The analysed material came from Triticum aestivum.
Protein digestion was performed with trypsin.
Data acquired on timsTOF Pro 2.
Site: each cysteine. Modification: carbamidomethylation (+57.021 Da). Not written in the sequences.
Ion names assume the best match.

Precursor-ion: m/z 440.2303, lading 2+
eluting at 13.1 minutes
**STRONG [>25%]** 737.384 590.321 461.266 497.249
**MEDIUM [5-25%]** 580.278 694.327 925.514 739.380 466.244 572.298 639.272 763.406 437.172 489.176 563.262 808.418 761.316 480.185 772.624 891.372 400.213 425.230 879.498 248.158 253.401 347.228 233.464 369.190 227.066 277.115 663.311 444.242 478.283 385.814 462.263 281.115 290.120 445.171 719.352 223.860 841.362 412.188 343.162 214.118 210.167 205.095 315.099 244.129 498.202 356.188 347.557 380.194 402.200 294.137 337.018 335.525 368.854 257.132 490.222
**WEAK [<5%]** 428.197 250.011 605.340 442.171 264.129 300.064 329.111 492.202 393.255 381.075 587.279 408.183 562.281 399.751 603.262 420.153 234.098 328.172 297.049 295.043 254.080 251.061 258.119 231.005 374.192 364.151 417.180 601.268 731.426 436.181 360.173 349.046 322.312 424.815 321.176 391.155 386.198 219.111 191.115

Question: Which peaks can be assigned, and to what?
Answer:
248.16 y2+
347.23 y3+
461.27 y4+
590.32 y5+
737.38 y6+
369.19 y6++
808.42 y7+
444.24 y4-NH3+
572.30 y5-H2O+
343.16 internal ENV

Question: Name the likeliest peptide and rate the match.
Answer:
- AAFENVTK: 99%

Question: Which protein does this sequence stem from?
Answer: UMP-CMP kinase (CAMPLR22A2D_LOCUS1502, A0A7H4LE64), residues 120 to 127; it is shared, with other genes numbering 2.

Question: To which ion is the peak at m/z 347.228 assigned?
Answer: The ion observed at m/z 347.228 is y3+. It represents the last 3 residues (VTK), charge 1+.